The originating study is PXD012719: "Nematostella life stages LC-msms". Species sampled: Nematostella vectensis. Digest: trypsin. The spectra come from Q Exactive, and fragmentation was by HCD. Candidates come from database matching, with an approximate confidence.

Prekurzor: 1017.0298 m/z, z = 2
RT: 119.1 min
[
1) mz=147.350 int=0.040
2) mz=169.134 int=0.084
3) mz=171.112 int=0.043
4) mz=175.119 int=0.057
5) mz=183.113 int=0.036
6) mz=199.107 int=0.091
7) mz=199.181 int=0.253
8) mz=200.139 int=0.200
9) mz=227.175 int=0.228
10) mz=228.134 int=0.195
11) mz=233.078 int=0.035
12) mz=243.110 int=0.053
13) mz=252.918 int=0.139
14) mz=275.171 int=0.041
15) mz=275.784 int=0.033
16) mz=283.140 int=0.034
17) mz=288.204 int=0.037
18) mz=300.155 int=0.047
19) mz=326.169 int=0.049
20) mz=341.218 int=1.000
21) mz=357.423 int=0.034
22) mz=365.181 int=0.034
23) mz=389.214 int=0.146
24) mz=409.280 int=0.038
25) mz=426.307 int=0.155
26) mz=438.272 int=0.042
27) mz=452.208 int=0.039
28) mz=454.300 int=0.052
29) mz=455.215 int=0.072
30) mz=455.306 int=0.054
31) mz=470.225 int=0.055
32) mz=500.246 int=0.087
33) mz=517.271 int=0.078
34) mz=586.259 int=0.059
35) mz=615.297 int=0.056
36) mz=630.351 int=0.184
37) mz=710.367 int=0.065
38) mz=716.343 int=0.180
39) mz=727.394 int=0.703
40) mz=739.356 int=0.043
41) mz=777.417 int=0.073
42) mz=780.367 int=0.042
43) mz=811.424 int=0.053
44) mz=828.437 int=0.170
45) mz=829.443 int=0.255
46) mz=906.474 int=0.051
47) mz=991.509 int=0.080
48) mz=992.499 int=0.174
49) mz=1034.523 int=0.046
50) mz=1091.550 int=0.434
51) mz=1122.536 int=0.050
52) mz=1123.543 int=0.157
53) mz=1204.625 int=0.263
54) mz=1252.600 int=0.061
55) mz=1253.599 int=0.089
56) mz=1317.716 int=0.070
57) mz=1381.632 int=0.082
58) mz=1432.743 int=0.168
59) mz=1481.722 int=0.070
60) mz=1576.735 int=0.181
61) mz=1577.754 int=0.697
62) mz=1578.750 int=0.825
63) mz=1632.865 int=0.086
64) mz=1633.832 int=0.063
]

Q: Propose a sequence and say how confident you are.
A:
* TPTTSLDLLGQEFLQNQK: 99%

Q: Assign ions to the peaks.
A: 275.171: y2, 389.214: y3, 517.271: y4, 630.351: y5, 777.417: y6, 906.474: y7, 1034.523: y8, 1091.550: y9, 1204.625: y10, 1317.716: y11, 1432.743: y12, 1632.865: y14, 199.107: b2, 300.155: b3, 716.343: b7, 500.246: y4-NH3, 470.225: b5-H2O, 811.424: b8-H2O, 171.112: a2, 615.297: internal PTTSLD

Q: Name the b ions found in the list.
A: b2, b3 and b7.

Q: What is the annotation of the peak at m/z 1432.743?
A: The peak at m/z 1432.743 is assigned to y12, which represents the last 12 residues (DLLGQEFLQNQK), charge 1+.

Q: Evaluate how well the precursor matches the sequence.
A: The error is -1.3 ppm relative to the theoretical m/z of 1017.0311.

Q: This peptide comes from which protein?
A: ADP-ribosylation factor-binding protein GGA1 (NEMVEDRAFT_v1g240781, A7RUG6), residues 491 to 508.